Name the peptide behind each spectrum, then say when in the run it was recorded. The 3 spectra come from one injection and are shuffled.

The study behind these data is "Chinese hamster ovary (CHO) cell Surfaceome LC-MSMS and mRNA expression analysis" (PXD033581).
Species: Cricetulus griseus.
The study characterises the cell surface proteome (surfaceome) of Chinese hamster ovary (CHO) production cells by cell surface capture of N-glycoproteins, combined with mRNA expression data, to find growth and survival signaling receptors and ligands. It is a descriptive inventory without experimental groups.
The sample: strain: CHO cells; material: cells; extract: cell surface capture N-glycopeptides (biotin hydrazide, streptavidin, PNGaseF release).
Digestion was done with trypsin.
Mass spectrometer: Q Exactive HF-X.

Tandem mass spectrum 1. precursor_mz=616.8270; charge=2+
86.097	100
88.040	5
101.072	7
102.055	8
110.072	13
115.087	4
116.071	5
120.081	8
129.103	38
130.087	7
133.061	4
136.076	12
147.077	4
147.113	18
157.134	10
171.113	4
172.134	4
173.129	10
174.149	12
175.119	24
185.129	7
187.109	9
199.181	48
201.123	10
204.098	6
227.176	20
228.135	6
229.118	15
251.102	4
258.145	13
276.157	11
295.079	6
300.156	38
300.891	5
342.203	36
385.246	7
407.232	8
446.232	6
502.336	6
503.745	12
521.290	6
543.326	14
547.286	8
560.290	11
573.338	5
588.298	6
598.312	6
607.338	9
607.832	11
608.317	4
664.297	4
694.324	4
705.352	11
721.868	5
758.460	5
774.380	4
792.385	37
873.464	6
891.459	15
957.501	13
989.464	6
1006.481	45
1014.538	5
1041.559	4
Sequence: LLN(deam)VSGTRDEK (99%)
Fragment assignments: y1 = 147.11 | y2 = 276.16 | y4 = 547.29 | y6 = 705.35 | y7 = 792.39 | y8 = 891.46 | y8^2 = 446.23 | y9 = 1006.48 | y9^2 = 503.75 | y10^2 = 560.29 | b2 = 227.18 | b3 = 342.20 | b9 = 957.50 | y1-H2O = 129.10 | y1-NH3 = 130.09 | y2-H2O = 258.15 | y7-H2O = 774.38 | y9-NH3 = 989.46 | a2 = 199.18 | precursor-H2O^2 = 607.83 | precursor-NH3^2 = 608.32 | internal VS = 187.11 | internal LN(deam)-CO = 201.12 | internal LN(deam) = 229.12 | imm L/I = 86.10 | imm D = 88.04 | imm E = 102.06
RT (min): 34.9

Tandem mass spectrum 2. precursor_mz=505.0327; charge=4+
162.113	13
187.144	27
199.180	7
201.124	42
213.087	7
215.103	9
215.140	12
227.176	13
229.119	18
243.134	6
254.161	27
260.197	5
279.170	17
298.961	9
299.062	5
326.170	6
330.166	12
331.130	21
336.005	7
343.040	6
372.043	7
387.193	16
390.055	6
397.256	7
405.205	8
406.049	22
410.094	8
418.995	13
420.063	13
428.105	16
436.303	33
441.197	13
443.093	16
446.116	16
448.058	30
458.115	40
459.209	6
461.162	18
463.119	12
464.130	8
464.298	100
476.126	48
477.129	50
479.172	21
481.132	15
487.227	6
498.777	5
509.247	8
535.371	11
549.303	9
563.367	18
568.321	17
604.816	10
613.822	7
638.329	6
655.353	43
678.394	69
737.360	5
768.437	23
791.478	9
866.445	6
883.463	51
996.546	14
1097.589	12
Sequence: RPPLVDLETLN(deam)LSGNHLK (99%)
Fragment assignments: y2 = 260.20 | y3 = 397.26 | y5 = 568.32 | y6 = 655.35 | y7 = 768.44 | y8 = 883.46 | y9 = 996.55 | y9^2 = 498.78 | y10 = 1097.59 | y10^2 = 549.30 | y11^2 = 613.82 | b2 = 254.16 | b4 = 464.30 | b5 = 563.37 | b6 = 678.39 | b7 = 791.48 | y6-NH3 = 638.33 | y8-NH3 = 866.45 | y11-H2O^2 = 604.82 | a4 = 436.30 | a5 = 535.37 | internal TLN(deam) = 330.17 | internal DLET = 459.21
RT (min): 72.9

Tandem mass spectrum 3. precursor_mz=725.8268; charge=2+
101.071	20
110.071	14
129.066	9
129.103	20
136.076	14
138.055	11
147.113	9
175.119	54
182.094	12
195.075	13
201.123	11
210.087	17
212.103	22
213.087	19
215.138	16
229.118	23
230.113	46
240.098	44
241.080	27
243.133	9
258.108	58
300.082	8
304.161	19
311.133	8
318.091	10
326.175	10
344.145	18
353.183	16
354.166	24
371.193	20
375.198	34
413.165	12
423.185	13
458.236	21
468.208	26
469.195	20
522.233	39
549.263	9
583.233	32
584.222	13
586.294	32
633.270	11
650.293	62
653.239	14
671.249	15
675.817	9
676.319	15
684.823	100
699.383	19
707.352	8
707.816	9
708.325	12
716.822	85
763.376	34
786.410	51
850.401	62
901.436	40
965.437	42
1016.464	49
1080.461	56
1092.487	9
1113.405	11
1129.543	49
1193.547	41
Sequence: QELN(deam)DSLQM(ox)AER (99%)
Fragment assignments: y1 = 175.12 | y2 = 304.16 | y3 = 375.20 | y4 = 522.23 | y5 = 650.29 | y6 = 763.38 | y7 = 850.40 | y8 = 965.44 | y9 = 1080.46 | y10 = 1193.55 | b2 = 258.11 | b3 = 371.19 | y4-CH4SO = 458.24 | y5-CH4SO = 586.29 | y5-NH3 = 633.27 | y7-CH4SO = 786.41 | y8-CH4SO = 901.44 | y9-CH4SO = 1016.46 | y10-CH4SO = 1129.54 | b2-H2O = 240.10 | b2-NH3 = 241.08 | b3-H2O = 353.18 | b3-NH3 = 354.17 | b4-H2O = 468.21 | b4-NH3 = 469.20 | b5-H2O = 583.23 | b5-NH3 = 584.22 | b6-NH3 = 671.25 | a1 = 101.07 | a2 = 230.11 | precursor-H2O^2 = 716.82 | internal SL = 201.12 | internal EL-CO = 215.14 | internal LN(deam) = 229.12 | internal EL = 243.13 | internal N(deam)DS-H2O = 300.08 | internal N(deam)DS = 318.09 | internal LN(deam)D = 344.15
RT (min): 38.9